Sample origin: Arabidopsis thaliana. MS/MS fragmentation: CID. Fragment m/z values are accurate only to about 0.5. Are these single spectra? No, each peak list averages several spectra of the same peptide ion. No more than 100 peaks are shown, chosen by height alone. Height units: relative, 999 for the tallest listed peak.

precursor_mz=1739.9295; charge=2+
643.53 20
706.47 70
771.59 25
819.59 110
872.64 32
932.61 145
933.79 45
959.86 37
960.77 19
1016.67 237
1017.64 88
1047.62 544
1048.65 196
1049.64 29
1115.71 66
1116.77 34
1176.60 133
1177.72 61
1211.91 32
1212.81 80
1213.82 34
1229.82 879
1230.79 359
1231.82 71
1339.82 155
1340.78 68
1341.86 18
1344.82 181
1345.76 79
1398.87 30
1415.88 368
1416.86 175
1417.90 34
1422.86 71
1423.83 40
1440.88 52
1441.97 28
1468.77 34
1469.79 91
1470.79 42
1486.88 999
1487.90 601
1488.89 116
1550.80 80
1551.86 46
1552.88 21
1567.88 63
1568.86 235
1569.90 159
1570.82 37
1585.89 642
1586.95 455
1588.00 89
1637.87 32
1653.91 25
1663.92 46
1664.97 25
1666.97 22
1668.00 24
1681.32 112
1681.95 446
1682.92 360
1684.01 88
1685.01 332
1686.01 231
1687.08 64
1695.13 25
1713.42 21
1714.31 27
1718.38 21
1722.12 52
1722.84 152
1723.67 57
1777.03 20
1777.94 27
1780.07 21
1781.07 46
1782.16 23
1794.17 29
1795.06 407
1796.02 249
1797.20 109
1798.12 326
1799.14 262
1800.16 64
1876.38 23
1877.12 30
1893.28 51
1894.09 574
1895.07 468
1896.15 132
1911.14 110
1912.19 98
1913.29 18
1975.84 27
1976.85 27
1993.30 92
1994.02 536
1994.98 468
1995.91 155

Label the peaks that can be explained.
- y5, 643.53
- y6 +Q, 771.59
- y7 +T, 872.64
- y9 +GS, 1016.67
- y10 +V, 1115.71
- y11 +N, 1229.82
- y12 +D, 1344.82
- y13 +A, 1415.88
- y14 +A, 1486.88
- y15 +V, 1585.89
- y16 +V, 1685.01
- y17 +L, 1798.12
- y18 +I, 1911.14
- b3 +(itraq8)-LC(cam)Q, 706.47
- b4 +L, 819.59
- b5 +I, 932.61
- b6 +D, 1047.62
- b7 +E, 1176.60
- b8 +Y, 1339.82
- b9 +T, 1440.88
- b10 +Q, 1568.86
- b11 +I, 1681.95
- b12 +L, 1795.06
- b13 +V, 1894.09
- b14 +V, 1993.30
- y11-NH3, 1212.81
- y13-NH3, 1398.87
- y14-H2O, 1468.77
- y14-NH3, 1469.79
- y15-H2O, 1567.88
- y16-H2O, 1666.97
- y17-H2O, 1780.07
- y17-NH3, 1781.07
- y18-H2O, 1893.28
- b9-H2O, 1422.86
- b10-H2O, 1550.80
- b11-H2O, 1663.92
- b12-H2O, 1777.03
- b12-NH3, 1777.94
- b13-NH3, 1877.12
- a11, 1653.91
- b5 M+1, 933.79
- y9 M+1, 1017.64
- b6 M+1, 1048.65
- y10 M+1, 1116.77
- b7 M+1, 1177.72
- y11-NH3 M+1, 1213.82
- y11 M+1, 1230.79
- b8 M+1, 1340.78
- y12 M+1, 1345.76
- y13 M+1, 1416.86
- b9 M+1, 1441.97
- y14-NH3 M+1, 1470.79
- y14 M+1, 1487.90
- b10 M+1, 1569.90
- y15 M+1, 1586.95
- b11 M+1, 1682.92
- y16 M+1, 1686.01
- y17-NH3 M+1, 1782.16
- b12 M+1, 1796.02
- y17 M+1, 1799.14
- b13 M+1, 1895.07
- y18 M+1, 1912.19

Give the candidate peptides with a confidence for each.
(itraq8)-LC(cam)QLIDEYTQILVVAADNVGSTQLQNIR
Match confidence: very strong
Alternative assignments: none

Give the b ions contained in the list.
b3, b4, b5, b6, b7, b8, b9, b10, b11, b12, b13 and b14.

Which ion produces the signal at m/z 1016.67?
You are looking at y9 at m/z 1016.67, which corresponds to the last 9 residues (GSTQLQNIR), charge 1+.